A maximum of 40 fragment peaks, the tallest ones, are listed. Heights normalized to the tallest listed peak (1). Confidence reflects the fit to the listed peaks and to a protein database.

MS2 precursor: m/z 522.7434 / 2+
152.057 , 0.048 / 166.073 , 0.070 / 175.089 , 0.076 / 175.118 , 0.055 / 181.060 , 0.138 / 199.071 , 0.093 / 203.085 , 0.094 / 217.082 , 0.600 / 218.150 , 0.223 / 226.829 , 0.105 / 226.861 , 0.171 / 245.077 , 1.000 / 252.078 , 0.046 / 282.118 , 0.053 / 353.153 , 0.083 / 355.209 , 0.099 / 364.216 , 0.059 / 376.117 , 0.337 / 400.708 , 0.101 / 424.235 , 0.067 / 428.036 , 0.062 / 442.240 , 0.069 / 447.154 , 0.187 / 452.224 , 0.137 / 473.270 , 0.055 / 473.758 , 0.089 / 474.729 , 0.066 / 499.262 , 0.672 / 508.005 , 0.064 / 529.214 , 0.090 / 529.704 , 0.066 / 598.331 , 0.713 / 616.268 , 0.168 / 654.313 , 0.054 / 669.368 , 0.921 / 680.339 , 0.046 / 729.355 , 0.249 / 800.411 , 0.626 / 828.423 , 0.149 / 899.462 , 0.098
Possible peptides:
1) DEMAVGSHAK | firm, 99%
PTMs: none; Mass error: +1.6 ppm; Matched intensity: 72%; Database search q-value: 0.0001; Stretches of unproven order: D1-E2, A9-K10
Marked peaks:
152.057 , 0.048 none / 166.073 , 0.070 none / 175.089 , 0.076 internal MA-CO / 175.118 , 0.055 none / 181.060 , 0.138 none / 199.071 , 0.093 none / 203.085 , 0.094 internal MA / 217.082 , 0.600 a2 / 218.150 , 0.223 y2 / 226.829 , 0.105 none / 226.861 , 0.171 none / 245.077 , 1.000 b2 / 252.078 , 0.046 none / 282.118 , 0.053 internal GSH / 353.153 , 0.083 none / 355.209 , 0.099 y3 / 364.216 , 0.059 none / 376.117 , 0.337 b3 / 400.708 , 0.101 y8++ / 424.235 , 0.067 y4-H2O / 428.036 , 0.062 none / 442.240 , 0.069 y4 / 447.154 , 0.187 b4 / 452.224 , 0.137 none / 473.270 , 0.055 none / 473.758 , 0.089 none / 474.729 , 0.066 none / 499.262 , 0.672 y5 / 508.005 , 0.064 none / 529.214 , 0.090 none / 529.704 , 0.066 none / 598.331 , 0.713 y6 / 616.268 , 0.168 none / 654.313 , 0.054 none / 669.368 , 0.921 y7 / 680.339 , 0.046 none / 729.355 , 0.249 none / 800.411 , 0.626 y8 / 828.423 , 0.149 none / 899.462 , 0.098 none

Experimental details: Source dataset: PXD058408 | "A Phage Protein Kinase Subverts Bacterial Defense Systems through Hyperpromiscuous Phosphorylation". Taxonomy: Escherichia coli. Sample details: material: cells. Proteolysis: trypsin. Fragmentation mode: HCD.